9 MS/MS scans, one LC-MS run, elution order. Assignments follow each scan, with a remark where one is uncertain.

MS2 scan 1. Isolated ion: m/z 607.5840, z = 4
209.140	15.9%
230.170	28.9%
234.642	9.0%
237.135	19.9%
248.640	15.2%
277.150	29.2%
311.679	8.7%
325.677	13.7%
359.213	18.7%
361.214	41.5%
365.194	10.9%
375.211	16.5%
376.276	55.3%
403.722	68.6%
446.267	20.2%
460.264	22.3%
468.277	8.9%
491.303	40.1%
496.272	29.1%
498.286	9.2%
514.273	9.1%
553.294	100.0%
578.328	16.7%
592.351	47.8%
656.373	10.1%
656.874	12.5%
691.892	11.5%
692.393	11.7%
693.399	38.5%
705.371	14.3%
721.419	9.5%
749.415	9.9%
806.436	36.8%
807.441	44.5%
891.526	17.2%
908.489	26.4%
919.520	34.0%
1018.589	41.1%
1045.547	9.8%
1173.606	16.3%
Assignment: (+229.16)-EHGPVGLVHVGAHTNTTDK(+229.16) (0.99)
Assignments: 209.14 int. VH-CO; 230.17 intact tag; 237.14 int. VH; 248.64 b2(2+); 277.15 b3(2+); 325.68 b4(2+); 359.21 b1; 365.19 int. HVGA; 375.21 b5(2+); 376.28 y1; 403.72 b6(2+); 460.26 b7(2+); 468.28 a2; 491.30 y2; 496.27 b2; 514.27 y7-H2O(2+); 553.29 b3; 578.33 b9(2+); 592.35 y3; 656.37 b11(2+); 656.87 b11(2+) iso1; 691.89 b12(2+); 692.39 b12(2+) iso1; 693.40 y4; 705.37 y11(2+); 721.42 a5; 749.42 b5; 806.44 b6; 807.44 y5; 891.53 a7; 908.49 y6; 919.52 b7; 1018.59 b8; 1045.55 y7; 1173.61 y9

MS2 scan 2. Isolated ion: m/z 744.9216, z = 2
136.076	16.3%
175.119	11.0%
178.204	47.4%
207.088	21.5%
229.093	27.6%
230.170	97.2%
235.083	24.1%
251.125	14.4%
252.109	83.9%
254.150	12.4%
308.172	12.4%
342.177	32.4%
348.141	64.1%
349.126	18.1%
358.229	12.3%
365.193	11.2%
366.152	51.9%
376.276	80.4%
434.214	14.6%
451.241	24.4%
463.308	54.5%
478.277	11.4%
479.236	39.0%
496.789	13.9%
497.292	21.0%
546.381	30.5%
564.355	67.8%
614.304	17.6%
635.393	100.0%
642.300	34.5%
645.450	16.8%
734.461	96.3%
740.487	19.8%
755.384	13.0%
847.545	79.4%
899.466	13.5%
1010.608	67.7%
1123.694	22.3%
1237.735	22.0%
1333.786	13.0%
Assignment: HNNLYLVATSK(+229.16) (0.99)
Assignments: 136.08 imm. Y; 229.09 int. NN; 230.17 intact tag; 235.08 b2-NH3; 252.11 b2; 342.18 int. NNL; 348.14 b3-H2O; 349.13 b3-NH3; 366.15 b3; 376.28 y1; 451.24 a4; 463.31 y2; 479.24 b4; 497.29 y7-NH3(2+); 564.36 y3; 614.30 a5; 635.39 y4; 642.30 b5; 734.46 y5; 755.38 b6; 847.55 y6; 1010.61 y7; 1123.69 y8; 1237.74 y9

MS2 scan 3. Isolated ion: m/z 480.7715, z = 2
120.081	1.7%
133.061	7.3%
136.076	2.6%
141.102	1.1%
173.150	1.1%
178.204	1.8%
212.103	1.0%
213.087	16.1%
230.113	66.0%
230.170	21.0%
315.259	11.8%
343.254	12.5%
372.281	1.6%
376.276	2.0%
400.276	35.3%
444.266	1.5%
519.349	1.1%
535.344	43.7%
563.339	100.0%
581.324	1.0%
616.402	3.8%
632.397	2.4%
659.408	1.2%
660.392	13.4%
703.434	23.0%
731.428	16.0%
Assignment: (+229.16)-IGYPAPN (0.99)
Assignments: 133.06 y1; 136.08 imm. Y; 212.10 y2-H2O; 213.09 y2-NH3; 230.11 y2; 230.17 intact tag; 315.26 a1; 343.25 b1; 372.28 a2; 400.28 b2; 535.34 a3; 563.34 b3; 632.40 a4; 660.39 b4; 703.43 a5; 731.43 b5

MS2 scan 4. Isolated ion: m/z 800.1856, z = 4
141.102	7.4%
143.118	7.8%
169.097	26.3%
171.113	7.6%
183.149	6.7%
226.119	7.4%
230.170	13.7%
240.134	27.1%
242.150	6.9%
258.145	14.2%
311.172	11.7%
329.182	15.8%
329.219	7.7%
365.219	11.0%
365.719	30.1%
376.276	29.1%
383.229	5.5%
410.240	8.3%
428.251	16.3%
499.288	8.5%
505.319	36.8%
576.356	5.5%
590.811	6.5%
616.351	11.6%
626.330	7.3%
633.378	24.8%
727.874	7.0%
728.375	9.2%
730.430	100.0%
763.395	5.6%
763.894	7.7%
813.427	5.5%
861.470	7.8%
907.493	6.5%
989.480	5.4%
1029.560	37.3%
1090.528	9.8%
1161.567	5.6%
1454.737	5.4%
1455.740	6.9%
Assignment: VSAVAVAPTSVHSSVGHTPIATVPAMPQEK(+229.16) (0.85)
Assignments: 143.12 int. AV-CO; 169.10 b2-H2O; 171.11 int. AV; 226.12 int. PQ; 230.17 intact tag; 240.13 b3-H2O; 242.15 int. AVA; 258.15 b3; 329.18 int. SAVA; 365.72 y4(2+); 376.28 y1; 383.23 int. TPIA; 410.24 b5-H2O; 428.25 b5; 505.32 y2; 616.35 y3-NH3; 633.38 y3; 730.43 y4; 861.47 y5; 1029.56 y7

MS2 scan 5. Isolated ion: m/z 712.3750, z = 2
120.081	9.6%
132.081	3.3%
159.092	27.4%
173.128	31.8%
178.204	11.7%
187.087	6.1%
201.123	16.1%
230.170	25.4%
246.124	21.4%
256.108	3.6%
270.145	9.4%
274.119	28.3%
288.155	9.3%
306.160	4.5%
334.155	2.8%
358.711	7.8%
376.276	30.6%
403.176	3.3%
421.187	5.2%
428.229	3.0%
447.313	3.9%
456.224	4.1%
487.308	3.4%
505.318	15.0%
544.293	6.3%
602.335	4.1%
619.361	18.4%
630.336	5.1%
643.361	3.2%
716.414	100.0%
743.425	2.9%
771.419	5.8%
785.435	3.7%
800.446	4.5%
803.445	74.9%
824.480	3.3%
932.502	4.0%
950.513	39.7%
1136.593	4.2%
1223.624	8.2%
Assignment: TVSWFSPNEK(+229.16) (0.99)
Assignments: 120.08 imm. F; 159.09 imm. W; 173.13 a2; 201.12 b2; 230.17 intact tag; 246.12 int. SW-CO; 256.11 int. SW-H2O; 270.15 b3-H2O; 274.12 int. SW; 288.16 b3; 306.16 int. WF-CO; 334.16 int. WF; 376.28 y1; 403.18 int. SWF-H2O; 421.19 int. SWF; 456.22 b4-H2O; 487.31 y2-H2O; 505.32 y2; 602.34 y3-NH3; 619.36 y3; 716.41 y4; 785.44 y5-H2O; 803.45 y5; 932.50 y6-H2O; 950.51 y6; 1136.59 y7; 1223.62 y8

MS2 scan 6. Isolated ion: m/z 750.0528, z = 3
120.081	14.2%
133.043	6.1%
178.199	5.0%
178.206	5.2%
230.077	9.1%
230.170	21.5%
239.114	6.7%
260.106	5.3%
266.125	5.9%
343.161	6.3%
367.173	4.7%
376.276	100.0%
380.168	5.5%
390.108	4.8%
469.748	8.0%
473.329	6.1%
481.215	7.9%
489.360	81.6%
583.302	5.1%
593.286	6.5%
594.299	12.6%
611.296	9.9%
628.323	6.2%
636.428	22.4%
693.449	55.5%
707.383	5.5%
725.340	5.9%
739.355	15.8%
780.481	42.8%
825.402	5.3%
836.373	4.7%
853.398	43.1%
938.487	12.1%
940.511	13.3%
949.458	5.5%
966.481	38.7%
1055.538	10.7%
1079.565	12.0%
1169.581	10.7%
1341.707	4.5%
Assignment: GAMITHQNIINDC(+57.02)SGFIK(+229.16) (0.99)
Assignments: 120.08 imm. F; 133.04 imm. C(cam); 230.08 int. ND; 230.17 intact tag; 239.11 int. TH; 260.11 b3; 266.13 int. HQ; 343.16 int. IND; 367.17 int. THQ; 376.28 y1; 380.17 int. HQN; 390.11 int. NDC(+57.02); 481.22 int. THQN; 489.36 y2; 583.30 a6; 593.29 b6-H2O; 611.30 b6; 636.43 y3; 693.45 y4; 739.36 b7; 780.48 y5; 825.40 a8; 836.37 b8-NH3; 853.40 b8; 938.49 y14(2+); 940.51 y6; 949.46 b9-NH3; 966.48 b9; 1055.54 y7; 1079.57 b10; 1169.58 y8

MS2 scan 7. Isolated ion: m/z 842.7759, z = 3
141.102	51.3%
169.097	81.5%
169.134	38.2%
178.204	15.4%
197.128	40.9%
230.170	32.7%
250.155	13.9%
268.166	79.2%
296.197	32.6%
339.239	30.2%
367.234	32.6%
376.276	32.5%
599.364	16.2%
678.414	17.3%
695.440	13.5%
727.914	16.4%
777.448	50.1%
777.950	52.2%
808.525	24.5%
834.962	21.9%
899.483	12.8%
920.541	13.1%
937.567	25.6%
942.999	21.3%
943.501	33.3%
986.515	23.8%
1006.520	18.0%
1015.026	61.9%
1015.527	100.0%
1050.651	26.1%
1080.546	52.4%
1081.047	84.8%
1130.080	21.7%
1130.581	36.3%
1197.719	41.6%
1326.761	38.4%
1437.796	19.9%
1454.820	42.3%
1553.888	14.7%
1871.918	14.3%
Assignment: APVVMGSSEDVQEFLEIYRK(+229.16) (0.99)
Assignments: 141.10 a2; 169.10 b2; 169.13 int. PV-CO; 197.13 int. PV; 230.17 intact tag; 250.16 b3-H2O; 268.17 b3; 296.20 int. PVV; 339.24 a4; 367.23 b4; 376.28 y1; 599.36 y7(2+); 678.41 y3-NH3; 695.44 y3; 727.91 y9(2+); 777.45 y10(2+); 777.95 y10(2+) iso1; 808.53 y4; 834.96 y11(2+); 899.48 y12(2+); 920.54 y5-NH3; 937.57 y5; 943.00 y13(2+); 943.50 y13(2+) iso1; 986.52 y14(2+); 1006.52 y15-NH3(2+); 1015.03 y15(2+); 1015.53 y15(2+) iso1; 1050.65 y6; 1080.55 y16(2+); 1081.05 y16(2+) iso1; 1130.08 y17(2+); 1130.58 y17(2+) iso1; 1197.72 y7; 1326.76 y8; 1437.80 y9-NH3; 1454.82 y9; 1553.89 y10

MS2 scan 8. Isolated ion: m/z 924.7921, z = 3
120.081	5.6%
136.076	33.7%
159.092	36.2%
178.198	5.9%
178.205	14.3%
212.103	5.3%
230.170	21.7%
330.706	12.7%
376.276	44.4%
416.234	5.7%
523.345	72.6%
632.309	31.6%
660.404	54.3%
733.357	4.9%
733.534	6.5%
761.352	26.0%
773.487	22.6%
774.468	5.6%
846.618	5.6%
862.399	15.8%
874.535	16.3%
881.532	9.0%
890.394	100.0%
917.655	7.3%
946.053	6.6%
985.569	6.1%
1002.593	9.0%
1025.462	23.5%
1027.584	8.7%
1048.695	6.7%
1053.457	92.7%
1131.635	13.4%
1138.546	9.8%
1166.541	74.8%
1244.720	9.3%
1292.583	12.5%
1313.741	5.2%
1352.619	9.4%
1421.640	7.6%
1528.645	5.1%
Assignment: (+229.16)-GETDEEYLW(+15.99)C(+57.02)IEQTLHFK(+229.16) (0.90)
Assignments: 120.08 imm. F; 136.08 imm. Y; 159.09 imm. W; 230.17 intact tag; 330.71 y3(2+); 376.28 y1; 416.23 b2; 523.35 y2; 632.31 b4; 660.40 y3; 733.36 a5; 761.35 b5; 773.49 y4; 862.40 a6; 874.54 y5; 890.39 b6; 985.57 y6-NH3; 1002.59 y6; 1025.46 a7; 1053.46 b7; 1131.64 y7; 1138.55 a8; 1166.54 b8; 1244.72 y8; 1528.65 b10

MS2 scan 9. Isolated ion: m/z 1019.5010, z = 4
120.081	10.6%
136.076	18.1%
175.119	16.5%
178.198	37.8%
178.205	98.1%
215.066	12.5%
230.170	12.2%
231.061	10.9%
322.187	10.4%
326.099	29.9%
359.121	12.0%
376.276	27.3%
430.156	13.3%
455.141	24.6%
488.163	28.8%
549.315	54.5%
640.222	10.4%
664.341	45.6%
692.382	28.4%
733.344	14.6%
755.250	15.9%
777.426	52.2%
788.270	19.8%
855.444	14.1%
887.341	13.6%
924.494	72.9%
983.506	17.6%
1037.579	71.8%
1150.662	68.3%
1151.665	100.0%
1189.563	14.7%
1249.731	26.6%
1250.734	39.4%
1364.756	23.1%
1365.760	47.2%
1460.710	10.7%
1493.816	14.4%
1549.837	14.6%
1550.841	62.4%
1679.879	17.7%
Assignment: (+229.16)-ALYDYQAADDTEISFDPENLITGIEVIDEGWWR via the M+1 peak (0.55)
Assignments: 120.08 imm. F; 136.08 imm. Y; 175.12 y1; 230.17 intact tag; 692.38 b4; 733.34 y5; 855.44 b5; 983.51 b6; 1189.56 y9; 1460.71 y12

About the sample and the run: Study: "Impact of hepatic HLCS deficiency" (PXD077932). Sample source (organism): Mus musculus. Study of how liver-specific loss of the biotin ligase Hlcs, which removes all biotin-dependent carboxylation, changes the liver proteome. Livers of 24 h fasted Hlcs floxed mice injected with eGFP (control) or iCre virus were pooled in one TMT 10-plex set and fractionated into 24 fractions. Conditions of this sample: run type: fraction series; material: liver; genotype: Hlcs floxed; time: 24 h fasted; tmt mix: eGFP-injected control and iCre-injected Hlcs liver knockout; fraction: 1. The digest was prepared with trypsin. The measurements used Orbitrap Fusion Lumos as the mass spectrometer and HCD for fragmentation.